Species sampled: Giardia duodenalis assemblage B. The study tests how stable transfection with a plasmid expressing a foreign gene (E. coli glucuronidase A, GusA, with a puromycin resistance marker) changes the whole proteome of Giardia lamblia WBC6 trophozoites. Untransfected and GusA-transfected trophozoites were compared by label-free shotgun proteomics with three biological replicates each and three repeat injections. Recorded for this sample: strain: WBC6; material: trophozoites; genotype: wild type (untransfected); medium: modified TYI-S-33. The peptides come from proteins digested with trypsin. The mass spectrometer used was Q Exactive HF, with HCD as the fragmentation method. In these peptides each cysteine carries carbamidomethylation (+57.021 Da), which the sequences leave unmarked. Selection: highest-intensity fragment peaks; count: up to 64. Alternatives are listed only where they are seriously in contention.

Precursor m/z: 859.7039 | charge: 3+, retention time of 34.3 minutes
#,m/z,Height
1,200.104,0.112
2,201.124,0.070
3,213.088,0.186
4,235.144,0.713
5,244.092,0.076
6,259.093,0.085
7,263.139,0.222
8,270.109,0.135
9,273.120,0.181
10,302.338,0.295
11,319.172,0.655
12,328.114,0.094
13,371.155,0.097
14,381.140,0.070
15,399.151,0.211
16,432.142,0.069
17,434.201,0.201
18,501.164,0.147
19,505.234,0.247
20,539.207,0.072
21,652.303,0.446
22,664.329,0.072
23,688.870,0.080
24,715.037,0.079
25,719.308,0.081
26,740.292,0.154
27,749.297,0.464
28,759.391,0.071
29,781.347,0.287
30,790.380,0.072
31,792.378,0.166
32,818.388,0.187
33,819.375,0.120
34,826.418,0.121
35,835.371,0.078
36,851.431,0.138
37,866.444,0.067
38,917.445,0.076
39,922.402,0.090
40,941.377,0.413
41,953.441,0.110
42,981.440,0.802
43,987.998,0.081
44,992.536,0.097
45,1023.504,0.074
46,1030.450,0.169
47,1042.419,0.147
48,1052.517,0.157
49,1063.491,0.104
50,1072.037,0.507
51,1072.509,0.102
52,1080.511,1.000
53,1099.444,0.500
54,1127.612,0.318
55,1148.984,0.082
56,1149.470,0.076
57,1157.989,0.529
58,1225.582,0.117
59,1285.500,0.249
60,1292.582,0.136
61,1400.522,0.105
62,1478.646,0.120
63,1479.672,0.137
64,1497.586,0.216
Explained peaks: 1080.51 (b_9), 981.44 (b_8), 235.14 (a_2), 319.17 (y_3), 1157.99 (y_21 2+), 1099.44 (y_10), 749.30 (y_14 2+), 652.30 (y_6), 941.38 (y_8), 781.35 (y_7), 1285.50 (y_12), 505.23 (y_5), 263.14 (b_2), 1497.59 (y_14), 399.15 (int(PDGE)), 434.20 (b_4), 213.09 (int(PD)), 1052.52 (a_9), 740.29 (y_14-H2O 2+), 1042.42 (y_9), 1292.58 (b_11), 270.11 (int(PDG)), 1478.65 (b_13), 953.44 (a_8), 1400.52 (y_13), 1063.49 (b_9-NH3), 1148.98 (y_21-H2O 2+), 835.37 (b_7-NH3), 1149.47 (b_21-H2O 2+), 244.09 (int(GEG))
Assignment: YVGNFRDEVPDGEGTCEFADGSR - 99%
Theoretical neutral mass: 2576.0874 Da; Mass error: +1.0 ppm; Explained intensity: 67%; Bond coverage: 13 of 22; Species: Giardia duodenalis; Observed mass: 2576.090 Da; Order taken from the database: Y1-V2, G3-N4, F5-E8, G12-E13, A19-D20, G21-R23